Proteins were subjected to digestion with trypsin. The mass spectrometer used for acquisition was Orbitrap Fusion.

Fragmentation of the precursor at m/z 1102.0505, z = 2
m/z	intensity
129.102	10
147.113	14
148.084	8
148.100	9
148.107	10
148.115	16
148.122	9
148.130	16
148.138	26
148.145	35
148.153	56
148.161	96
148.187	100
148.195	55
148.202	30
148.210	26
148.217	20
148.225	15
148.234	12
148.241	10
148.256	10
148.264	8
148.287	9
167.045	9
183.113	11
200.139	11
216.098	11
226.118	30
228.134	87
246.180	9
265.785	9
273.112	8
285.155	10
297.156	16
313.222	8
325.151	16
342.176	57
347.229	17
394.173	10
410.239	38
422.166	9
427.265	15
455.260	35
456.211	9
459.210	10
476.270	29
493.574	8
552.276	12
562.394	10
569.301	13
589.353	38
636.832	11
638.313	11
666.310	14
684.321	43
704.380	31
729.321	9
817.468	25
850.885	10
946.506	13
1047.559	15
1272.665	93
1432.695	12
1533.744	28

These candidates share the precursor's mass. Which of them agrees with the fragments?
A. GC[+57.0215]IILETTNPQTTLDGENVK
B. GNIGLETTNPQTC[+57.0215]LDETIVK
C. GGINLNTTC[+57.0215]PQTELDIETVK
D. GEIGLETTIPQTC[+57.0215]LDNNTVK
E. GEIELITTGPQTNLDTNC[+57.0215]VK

Answer: C, GGINLNTTC[+57.0215]PQTELDIETVK.

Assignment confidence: secure, 99%
Assigned peaks: 129.102 is y1-H2O; 147.113 is y1; 200.139 is a3; 228.134 is b3; 246.180 is y2; 285.155 is internal GIN; 325.151 is b4-NH3; 342.176 is b4; 347.229 is y3; 427.265 is a5; 455.260 is b5; 456.211 is internal PQTE; 459.210 is internal TELD; 476.270 is y4; 552.276 is b6-NH3; 569.301 is b6; 589.353 is y5; 636.832 is y11++; 684.321 is internal PQTELD; 704.380 is y6; 817.468 is y7; 946.506 is y8; 1047.559 is y9; 1272.665 is y11; 1432.695 is y12; 1533.744 is y13